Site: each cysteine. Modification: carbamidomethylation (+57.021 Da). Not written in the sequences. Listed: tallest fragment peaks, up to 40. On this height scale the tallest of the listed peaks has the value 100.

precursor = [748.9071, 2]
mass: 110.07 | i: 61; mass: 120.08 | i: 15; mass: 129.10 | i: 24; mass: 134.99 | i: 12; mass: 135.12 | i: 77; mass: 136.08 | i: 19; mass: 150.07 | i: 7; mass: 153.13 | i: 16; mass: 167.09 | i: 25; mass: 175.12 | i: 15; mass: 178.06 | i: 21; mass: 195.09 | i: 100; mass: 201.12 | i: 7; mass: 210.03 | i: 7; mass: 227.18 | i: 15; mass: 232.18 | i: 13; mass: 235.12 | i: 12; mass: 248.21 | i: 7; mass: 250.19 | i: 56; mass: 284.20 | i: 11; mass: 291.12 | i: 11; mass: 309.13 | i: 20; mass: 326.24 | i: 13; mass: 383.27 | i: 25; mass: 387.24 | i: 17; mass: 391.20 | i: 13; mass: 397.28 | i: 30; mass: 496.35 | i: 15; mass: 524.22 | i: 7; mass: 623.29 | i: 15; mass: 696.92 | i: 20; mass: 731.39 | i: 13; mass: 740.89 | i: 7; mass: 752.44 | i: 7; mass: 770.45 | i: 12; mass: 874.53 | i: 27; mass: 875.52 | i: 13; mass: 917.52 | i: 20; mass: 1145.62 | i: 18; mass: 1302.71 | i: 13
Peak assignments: 153.13 = y1, 250.19 = y2, 387.24 = y3, 874.53 = y8, 1302.71 = y12, 195.09 = b2, 309.13 = b3, 524.22 = b5, 623.29 = b6, 135.12 = y1-H2O, 232.18 = y2-H2O, 291.12 = b3-H2O, 167.09 = a2, 235.12 = internal-HP, 284.20 = internal-AIV, 110.07 = imm(H), 120.08 = imm(F)
Sequence: GHNTNVGAIVFHPK(+6.02) (99%)
Modifications: a heavy SILAC label on K14; Formula: C61[13C]6H103N21O18; Calculated mass: 1495.7991 Da; Mass error: +0.3 ppm; Intensity explained: 59%; Cleavages seen: 7 of 13; Protein: U4/U6 small nuclear ribonucleoprotein Prp4 (Prpf4, Q9DAW6); Location: 270-283; Species: Mus musculus; Stretches of unproven order: G1-H2, T4-N5, G7-F11

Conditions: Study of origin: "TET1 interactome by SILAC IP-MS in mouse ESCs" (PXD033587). The sample comes from Mus musculus. FLAG immunoprecipitation, SDS elution, SDS-PAGE with 5-7 gel slices per lane, trypsin digestion; nano reverse-phase C18 LC, LTQ-Orbitrap Velos with CID; SILAC light versus heavy (Lys6 or Lys8/Arg10) label swap. Experimental condition: material: embryonic stem cells; silac mix: Tet1 FLAG IP (light) vs empty vector IP (heavy). The enzyme used for digestion was trypsin. Fragmentation: HCD; instrument: LTQ Orbitrap Velos.